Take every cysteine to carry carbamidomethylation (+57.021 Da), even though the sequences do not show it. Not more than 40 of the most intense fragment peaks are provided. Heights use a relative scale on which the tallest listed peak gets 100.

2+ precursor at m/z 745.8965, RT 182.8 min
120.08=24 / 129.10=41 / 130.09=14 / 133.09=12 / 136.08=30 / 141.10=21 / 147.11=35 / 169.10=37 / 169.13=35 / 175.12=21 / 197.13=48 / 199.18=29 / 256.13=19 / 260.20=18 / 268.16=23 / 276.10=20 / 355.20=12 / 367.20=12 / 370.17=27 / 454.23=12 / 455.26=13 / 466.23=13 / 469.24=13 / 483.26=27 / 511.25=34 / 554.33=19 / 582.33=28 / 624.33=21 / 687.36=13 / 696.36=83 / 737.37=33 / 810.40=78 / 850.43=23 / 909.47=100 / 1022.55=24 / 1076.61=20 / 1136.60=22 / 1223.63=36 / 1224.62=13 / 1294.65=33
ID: VPASNIVGEIGSGYK
Estimated confidence: 99%
Chemical formula: C66H107N17O22; Backbone bonds with an ion: 12 of 14; Precursor neutral mass: 1489.778 Da
Assignments: 129.10 is y1-H2O+ | 130.09 is y1-NH3+ | 136.08 is imm(Y) | 141.10 is internal PA-CO | 147.11 is y1+ | 169.10 is internal PA | 169.13 is a2+ | 197.13 is b2+ | 256.13 is internal PAS | 268.16 is b3+ | 355.20 is b4+ | 367.20 is y3+ | 370.17 is internal PASN | 454.23 is y4+ | 469.24 is b5+ | 483.26 is internal PASNI | 511.25 is y5+ | 554.33 is a6+ | 582.33 is b6+ | 624.33 is y6+ | 687.36 is y14-H2O++ | 696.36 is y14++ | 737.37 is precursor-NH3++ | 810.40 is y8+ | 850.43 is b9-NH3+ | 909.47 is y9+ | 1022.55 is y10+ | 1136.60 is y11+ | 1223.63 is y12+ | 1294.65 is y13+

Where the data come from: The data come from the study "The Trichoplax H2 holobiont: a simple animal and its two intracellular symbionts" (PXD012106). The sample was prepared from Trichoplax sp. H2. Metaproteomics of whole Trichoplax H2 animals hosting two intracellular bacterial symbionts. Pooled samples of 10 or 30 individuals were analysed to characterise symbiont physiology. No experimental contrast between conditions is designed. Sample details: material: whole animals. The protein sample was treated with trypsin for digestion. Setup: Q Exactive, HCD.